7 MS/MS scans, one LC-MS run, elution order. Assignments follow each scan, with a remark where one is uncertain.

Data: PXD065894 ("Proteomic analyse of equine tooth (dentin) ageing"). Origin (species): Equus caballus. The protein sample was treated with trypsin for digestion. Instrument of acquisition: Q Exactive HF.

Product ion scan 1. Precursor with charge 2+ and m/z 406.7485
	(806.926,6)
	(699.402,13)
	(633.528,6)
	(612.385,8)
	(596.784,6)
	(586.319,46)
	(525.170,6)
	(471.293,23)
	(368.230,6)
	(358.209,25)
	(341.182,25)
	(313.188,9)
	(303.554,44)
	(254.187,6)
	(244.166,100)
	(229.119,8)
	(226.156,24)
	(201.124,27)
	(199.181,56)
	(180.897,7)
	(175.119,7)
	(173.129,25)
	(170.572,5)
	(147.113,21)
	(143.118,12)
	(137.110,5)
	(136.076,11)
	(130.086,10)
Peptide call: LLDINPK (confidence 99%)
PTMs: none
Matched peaks:
130.086  y_1-NH3
147.113  y_1
199.181  a_2
201.124  int LD-CO
226.156  y_2-H2O
229.119  int LD
244.166  y_2
341.182  y_3-NH3
358.209  y_3
471.293  y_4
586.319  y_5
699.402  y_6

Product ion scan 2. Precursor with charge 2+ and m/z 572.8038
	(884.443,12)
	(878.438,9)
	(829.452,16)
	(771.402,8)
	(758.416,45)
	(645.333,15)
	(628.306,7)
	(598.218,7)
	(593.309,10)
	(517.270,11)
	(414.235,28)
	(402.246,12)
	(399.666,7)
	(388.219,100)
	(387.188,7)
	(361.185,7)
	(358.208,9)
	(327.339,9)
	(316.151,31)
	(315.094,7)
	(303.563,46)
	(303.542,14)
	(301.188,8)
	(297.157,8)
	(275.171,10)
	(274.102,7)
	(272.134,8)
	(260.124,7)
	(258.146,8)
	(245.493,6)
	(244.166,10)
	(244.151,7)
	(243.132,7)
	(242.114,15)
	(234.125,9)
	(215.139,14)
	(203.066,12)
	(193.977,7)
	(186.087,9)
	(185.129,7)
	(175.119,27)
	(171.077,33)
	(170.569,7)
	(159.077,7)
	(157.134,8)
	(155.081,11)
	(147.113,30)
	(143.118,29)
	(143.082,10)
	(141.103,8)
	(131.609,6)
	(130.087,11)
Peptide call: SDLALQDINR (confidence 99%)
PTMs: none
Matched peaks:
175.119  y_1
203.066  b_2
272.134  y_2-NH3
316.151  b_3
387.188  b_4
402.246  y_3
517.270  y_4
628.306  y_5-NH3
645.333  y_5
758.416  y_6
829.452  y_7

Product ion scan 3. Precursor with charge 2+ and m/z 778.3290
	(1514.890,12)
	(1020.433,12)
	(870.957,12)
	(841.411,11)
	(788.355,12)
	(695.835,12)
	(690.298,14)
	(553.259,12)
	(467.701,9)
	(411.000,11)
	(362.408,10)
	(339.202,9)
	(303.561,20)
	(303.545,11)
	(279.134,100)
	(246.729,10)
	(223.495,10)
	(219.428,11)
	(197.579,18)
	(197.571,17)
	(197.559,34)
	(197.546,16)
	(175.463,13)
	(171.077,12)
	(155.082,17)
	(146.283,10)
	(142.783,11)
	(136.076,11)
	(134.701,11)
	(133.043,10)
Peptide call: GYHANFC(+57.02)LGPC(+57.02)PY (confidence 85%)
PTMs: carbamidomethylation on C7 and carbamidomethylation on C11
Matched peaks:
133.043  immonium C(cam)
136.076  immonium Y
279.134  y_2
690.298  b_6
1020.433  b_9

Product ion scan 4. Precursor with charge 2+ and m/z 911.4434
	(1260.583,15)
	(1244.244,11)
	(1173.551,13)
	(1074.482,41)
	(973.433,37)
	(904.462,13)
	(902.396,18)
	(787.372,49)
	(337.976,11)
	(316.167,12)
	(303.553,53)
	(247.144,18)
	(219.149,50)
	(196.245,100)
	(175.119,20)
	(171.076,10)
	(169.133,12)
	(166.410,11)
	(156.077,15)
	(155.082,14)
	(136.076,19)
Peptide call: FVSDLSVTADGFSASYR (confidence 99%)
PTMs: none
Matched peaks:
136.076  immonium Y
175.119  y_1
219.149  a_2
247.144  b_2
316.167  b_3-H2O
787.372  y_7
902.396  y_8
973.433  y_9
1074.482  y_10
1173.551  y_11
1260.583  y_12

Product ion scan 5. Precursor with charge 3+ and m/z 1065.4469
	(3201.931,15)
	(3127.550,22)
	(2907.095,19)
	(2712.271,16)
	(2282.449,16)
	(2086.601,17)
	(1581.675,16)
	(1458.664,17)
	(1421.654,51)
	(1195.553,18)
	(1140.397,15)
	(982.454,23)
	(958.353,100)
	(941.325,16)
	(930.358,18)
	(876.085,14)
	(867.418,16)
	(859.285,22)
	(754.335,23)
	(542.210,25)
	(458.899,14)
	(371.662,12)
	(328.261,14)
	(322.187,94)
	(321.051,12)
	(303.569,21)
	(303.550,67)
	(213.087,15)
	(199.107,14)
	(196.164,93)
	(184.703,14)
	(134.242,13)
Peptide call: DDFDHDNVPDVDDIC(+57.02)PENVDISETDFR picked at isotope +1 (confidence 90%)
PTMs: carbamidomethylation on C15
Matched peaks:
213.087  int PD
322.187  y_2
542.210  int PDVDD
754.335  y_6
859.285  b_7
867.418  y_7
930.358  a_8
941.325  b_8-NH3
958.353  b_8
982.454  y_8
1195.553  y_10
1421.654  y_12
1581.675  y_13

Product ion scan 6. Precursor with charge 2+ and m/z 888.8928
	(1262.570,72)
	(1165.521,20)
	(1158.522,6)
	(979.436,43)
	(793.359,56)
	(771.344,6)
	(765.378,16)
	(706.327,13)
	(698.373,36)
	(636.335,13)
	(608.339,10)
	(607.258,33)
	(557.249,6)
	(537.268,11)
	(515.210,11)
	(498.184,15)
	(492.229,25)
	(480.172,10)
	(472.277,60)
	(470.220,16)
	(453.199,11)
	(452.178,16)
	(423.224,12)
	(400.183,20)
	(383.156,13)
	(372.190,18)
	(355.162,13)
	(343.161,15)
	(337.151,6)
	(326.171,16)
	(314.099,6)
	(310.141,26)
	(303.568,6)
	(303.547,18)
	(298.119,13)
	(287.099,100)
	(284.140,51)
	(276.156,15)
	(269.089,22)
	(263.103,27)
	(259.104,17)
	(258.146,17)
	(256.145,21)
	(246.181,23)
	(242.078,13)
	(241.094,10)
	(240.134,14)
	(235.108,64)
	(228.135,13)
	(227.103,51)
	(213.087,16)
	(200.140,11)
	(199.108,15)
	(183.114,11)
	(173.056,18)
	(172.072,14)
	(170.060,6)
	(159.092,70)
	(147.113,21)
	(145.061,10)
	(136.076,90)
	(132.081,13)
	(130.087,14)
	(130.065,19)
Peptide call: N(+0.98)GNLDPWWSVDSEEK (confidence 55%) or NGN(+0.98)LDPWWSVDSEEK (confidence 40%)
These differ only in where the modification sits.
Matched peaks, taking the likeliest candidate:
130.087  y_1-NH3
145.061  a_2
147.113  y_1
159.092  immonium W
172.072  int GN
173.056  b_2
200.140  int NL-CO
213.087  int DP
228.135  int NL
256.145  int PW-CO
258.146  y_2-H2O
259.104  a_3
269.089  b_3-H2O
276.156  y_2
284.140  int PW
287.099  b_3
326.171  int LDP
343.161  int NLD
372.190  a_4
383.156  b_4-NH3
400.183  b_4
470.220  int PWW
492.229  y_4
498.184  b_5-NH3
515.210  b_5
557.249  int PWWS
607.258  y_5
706.327  y_6
771.344  int PWWSVD
793.359  y_7
979.436  y_8
1165.521  y_9
1262.570  y_10

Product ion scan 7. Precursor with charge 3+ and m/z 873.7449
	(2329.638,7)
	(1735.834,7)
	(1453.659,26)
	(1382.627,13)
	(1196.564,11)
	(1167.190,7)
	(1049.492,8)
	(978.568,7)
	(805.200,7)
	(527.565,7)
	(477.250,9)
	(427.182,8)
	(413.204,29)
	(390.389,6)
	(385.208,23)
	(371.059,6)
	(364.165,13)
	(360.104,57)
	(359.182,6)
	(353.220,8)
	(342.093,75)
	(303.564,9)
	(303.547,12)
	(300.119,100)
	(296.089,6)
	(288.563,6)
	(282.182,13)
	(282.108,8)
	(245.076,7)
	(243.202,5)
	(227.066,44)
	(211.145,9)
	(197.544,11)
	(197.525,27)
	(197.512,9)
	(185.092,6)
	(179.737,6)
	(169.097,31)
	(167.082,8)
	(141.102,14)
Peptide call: no confident match